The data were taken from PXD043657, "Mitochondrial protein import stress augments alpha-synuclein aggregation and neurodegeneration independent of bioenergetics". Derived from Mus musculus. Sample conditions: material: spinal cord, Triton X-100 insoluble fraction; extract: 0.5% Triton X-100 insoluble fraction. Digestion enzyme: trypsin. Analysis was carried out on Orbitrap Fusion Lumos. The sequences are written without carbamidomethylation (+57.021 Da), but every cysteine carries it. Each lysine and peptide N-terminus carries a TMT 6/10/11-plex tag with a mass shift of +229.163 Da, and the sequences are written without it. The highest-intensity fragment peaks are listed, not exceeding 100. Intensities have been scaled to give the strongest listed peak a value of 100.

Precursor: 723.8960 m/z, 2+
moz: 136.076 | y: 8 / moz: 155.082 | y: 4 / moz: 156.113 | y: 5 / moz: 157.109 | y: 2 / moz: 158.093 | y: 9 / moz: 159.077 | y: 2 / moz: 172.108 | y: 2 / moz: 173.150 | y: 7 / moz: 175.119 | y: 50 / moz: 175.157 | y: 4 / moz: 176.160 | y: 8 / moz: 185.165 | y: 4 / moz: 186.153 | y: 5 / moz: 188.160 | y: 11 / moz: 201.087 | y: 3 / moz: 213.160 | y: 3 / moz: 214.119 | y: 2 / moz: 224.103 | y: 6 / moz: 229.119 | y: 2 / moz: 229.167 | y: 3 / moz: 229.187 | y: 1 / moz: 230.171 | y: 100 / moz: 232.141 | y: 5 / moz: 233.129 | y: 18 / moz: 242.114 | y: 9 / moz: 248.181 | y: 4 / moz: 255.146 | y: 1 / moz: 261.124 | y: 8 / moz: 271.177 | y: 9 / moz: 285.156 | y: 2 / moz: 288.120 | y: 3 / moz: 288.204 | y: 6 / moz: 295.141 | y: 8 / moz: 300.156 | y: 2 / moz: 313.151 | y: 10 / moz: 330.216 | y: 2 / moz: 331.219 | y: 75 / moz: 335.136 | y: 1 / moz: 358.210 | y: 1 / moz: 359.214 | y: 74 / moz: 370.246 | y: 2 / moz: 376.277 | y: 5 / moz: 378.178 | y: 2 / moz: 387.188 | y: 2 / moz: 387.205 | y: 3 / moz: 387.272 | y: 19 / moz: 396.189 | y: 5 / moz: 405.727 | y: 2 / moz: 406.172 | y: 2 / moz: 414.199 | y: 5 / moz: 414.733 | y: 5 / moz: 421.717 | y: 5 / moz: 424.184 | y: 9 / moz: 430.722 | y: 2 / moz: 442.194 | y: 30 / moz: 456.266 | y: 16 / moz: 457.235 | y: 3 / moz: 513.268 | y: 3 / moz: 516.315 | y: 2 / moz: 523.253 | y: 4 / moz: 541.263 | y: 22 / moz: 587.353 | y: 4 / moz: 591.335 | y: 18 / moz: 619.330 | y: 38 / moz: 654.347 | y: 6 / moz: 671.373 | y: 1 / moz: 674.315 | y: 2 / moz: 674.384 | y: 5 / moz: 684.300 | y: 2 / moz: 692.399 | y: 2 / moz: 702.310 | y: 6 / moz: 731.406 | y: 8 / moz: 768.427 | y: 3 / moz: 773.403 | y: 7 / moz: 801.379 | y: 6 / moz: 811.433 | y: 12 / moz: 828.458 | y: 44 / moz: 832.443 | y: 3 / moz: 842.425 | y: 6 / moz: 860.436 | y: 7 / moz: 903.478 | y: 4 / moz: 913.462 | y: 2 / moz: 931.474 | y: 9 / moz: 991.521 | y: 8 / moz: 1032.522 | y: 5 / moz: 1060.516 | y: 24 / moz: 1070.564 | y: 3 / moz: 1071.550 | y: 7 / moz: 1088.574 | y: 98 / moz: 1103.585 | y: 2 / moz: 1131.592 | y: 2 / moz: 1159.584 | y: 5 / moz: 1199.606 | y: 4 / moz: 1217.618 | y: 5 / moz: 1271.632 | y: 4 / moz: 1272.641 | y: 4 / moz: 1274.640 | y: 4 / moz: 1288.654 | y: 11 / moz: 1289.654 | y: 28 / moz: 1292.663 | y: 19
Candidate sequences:
#1 EPYPGSAEVIR: 99%
Mods: only the fixed ones
Explained intensity: 78%
Protein: Neurexin-1 (Nrxn1, Q9CS84)
Position in protein: 1422-1432
Neutral mass: 1445.777 Da
Peak identities: 136.076 (Imm-Y), 155.082 (internal PG), 157.109 (y1-H2O), 158.093 (y1-NH3), 159.077 (internal SA), 175.119 (y1), 185.165 (internal VI-CO), 201.087 (internal AE), 213.160 (internal VI), 224.103 (internal PGS-H2O), 229.119 (internal EV), 230.171 (cleaved tag), 233.129 (internal PY-CO), 242.114 (internal PGS), 261.124 (internal PY), 271.177 (y2-NH3), 288.120 (internal SAE), 288.204 (y2), 300.156 (internal AEV), 313.151 (internal PGSA), 331.219 (a1), 359.214 (b1), 370.246 (y3-NH3), 387.188 (internal SAEV), 387.272 (y3), 405.727 (y8-H2O^2), 414.733 (y8^2), 442.194 (internal PGSAE), 456.266 (b2), 516.315 (y4), 541.263 (internal PGSAEV), 587.353 (y5), 591.335 (a3), 619.330 (b3), 674.384 (y6), 731.406 (y7), 773.403 (b5), 811.433 (y8-NH3), 828.458 (y8), 832.443 (a6), 842.425 (b6-H2O), 860.436 (b6), 903.478 (a7), 913.462 (b7-H2O), 931.474 (b7), 991.521 (y9), 1032.522 (a8), 1060.516 (b8), 1070.564 (y10-H2O), 1071.550 (y10-NH3), 1088.574 (y10), 1131.592 (a9), 1159.584 (b9)